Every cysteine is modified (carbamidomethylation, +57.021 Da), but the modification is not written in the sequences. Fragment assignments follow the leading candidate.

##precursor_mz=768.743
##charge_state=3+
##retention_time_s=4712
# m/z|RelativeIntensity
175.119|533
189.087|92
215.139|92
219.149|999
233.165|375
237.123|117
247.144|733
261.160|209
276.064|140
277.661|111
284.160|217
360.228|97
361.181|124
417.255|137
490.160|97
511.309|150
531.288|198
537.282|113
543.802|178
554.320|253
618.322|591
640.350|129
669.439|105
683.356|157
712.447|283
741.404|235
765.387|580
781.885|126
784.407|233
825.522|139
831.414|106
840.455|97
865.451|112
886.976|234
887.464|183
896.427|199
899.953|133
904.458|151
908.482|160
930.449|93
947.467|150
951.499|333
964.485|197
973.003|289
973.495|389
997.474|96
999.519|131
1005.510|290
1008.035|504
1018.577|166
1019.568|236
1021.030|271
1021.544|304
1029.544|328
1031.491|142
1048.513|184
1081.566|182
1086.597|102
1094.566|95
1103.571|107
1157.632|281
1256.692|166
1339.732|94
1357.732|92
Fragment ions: y1 at 175.119 | y3 at 417.255 | y4 at 554.320 | y4^2+ at 277.661 | y5 at 683.356 | y6 at 784.407 | y7 at 947.467 | y8 at 1048.513 | y15^2+ at 908.482 | y16^2+ at 973.003 | y17^2+ at 1029.544 | b2 at 247.144 | b3 at 360.228 | b9 at 1086.597 | b9^2+ at 543.802 | b10 at 1157.632 | b11 at 1256.692 | b12 at 1357.732 | y4-17 at 537.282 | y7-17 at 930.449 | y8-17 at 1031.491 | y15-17^2+ at 899.953 | y16-17^2+ at 964.485 | y17-17^2+ at 1021.030 | y18-17^2+ at 1094.566 | b12-18 at 1339.732 | a2 at 219.149 | internal FL-28 at 233.165 | internal FL at 261.160
Matches:
* VFLENVIRDAVTYTEHAK(carb)R - strong, 90%
Elemental formula: C102H162N30O31
Monoisotopic mass: 2303.2022 Da
Matched intensity: 49%
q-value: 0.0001
Source protein: Histone H4 (DPMN_003386, A0A9D4BDI8)
Position in protein: 61-79
Taxon: Dreissena polymorpha
Neutral mass: 2303.207 Da
Residues whose order the peaks leave open: V1-F2, N5-D9, A17-K18

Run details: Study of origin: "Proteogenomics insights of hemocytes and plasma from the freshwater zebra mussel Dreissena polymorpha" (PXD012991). This one is from Dreissena polymorpha. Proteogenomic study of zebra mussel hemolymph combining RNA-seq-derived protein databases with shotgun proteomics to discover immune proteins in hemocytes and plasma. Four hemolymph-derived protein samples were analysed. The protease here was trypsin. Instrument of acquisition: Q Exactive.